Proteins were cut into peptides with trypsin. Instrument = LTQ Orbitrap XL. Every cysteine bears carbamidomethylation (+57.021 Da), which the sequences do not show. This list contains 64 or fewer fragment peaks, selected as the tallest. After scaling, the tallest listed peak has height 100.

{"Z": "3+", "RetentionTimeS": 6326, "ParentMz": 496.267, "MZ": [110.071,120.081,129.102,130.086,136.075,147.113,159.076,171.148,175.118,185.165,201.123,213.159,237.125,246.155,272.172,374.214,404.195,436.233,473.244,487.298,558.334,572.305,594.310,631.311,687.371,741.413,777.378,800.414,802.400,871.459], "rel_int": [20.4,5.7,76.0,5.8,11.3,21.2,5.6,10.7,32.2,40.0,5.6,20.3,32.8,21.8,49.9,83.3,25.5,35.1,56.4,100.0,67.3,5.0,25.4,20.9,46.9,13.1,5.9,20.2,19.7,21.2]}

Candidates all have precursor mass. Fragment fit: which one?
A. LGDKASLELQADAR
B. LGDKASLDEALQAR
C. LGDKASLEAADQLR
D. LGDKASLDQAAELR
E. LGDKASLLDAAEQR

Answer: B

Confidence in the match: 99%
Peak annotations: 159.08 [int. AS] | 175.12 [y1] | 201.12 [int. SL] | 246.16 [y2] | 374.21 [y3] | 487.30 [y4] | 558.33 [y5] | 572.31 [b6] | 687.37 [y6] | 800.41 [b8] | 802.40 [y7]